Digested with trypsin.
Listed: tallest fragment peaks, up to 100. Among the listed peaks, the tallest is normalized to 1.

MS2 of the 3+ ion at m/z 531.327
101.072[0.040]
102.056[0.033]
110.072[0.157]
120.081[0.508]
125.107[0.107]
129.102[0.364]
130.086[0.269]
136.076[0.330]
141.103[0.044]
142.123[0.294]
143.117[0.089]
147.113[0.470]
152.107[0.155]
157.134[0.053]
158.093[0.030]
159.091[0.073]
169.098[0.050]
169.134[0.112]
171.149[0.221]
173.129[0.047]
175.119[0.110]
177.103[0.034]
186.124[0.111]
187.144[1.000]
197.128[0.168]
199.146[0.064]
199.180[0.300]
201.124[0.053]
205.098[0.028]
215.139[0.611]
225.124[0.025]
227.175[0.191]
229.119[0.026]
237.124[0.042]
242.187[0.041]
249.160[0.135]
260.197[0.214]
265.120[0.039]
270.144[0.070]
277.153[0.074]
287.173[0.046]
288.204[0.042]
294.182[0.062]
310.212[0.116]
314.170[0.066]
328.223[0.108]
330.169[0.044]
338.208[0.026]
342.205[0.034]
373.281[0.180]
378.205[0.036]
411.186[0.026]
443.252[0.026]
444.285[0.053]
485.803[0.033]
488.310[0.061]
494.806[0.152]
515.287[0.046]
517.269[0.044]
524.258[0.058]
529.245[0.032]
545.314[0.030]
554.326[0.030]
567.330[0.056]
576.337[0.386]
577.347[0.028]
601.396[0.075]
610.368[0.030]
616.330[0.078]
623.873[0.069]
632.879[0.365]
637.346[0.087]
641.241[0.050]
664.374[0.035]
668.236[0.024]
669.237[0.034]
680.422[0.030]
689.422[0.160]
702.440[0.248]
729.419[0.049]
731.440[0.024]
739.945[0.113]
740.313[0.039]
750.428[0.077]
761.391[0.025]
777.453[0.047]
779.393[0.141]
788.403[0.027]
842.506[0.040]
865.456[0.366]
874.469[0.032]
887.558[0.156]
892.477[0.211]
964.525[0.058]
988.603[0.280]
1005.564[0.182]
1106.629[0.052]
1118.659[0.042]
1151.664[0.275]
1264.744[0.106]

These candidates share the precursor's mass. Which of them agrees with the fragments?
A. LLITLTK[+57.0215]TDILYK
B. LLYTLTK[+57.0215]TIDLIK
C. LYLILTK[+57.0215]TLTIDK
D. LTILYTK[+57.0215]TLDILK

LTILYTK[+57.0215]TLDILK, listed as D. Matching the b and y ions to the spectrum gives 5 for A, 13 for B, 3 for C and 19 for D.

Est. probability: 0.90
Labelled peaks: 129.102: y1-H2O, 130.086: y1-NH3, 136.076: imm(Y), 147.113: y1, 187.144: y3 2+, 197.128: b2-H2O, 199.180: int(IL-CO), 201.124: int(LD-CO), 215.139: b2, 227.175: int(IL), 229.119: int(LD), 237.124: int(YT-CO), 242.187: y2-H2O, 249.160: int(LY-CO), 260.197: y2, 265.120: int(YT), 277.153: int(LY), 287.173: int(TK[+57.0215]), 310.212: b3-H2O, 328.223: b3, 330.169: int(TLD), 373.281: y3, 378.205: int(LYT), 443.252: int(TLDI), 444.285: y7 2+, 485.803: y8-H2O 2+, 488.310: y4, 494.806: y8 2+, 567.330: y9-H2O 2+, 576.337: y9 2+, 601.396: y5, 623.873: y10-H2O 2+, 632.879: y10 2+, 680.422: y11-H2O 2+, 689.422: y11 2+, 702.440: y6, 739.945: y12 2+, 887.558: y7, 988.603: y8, 1151.664: y9, 1264.744: y10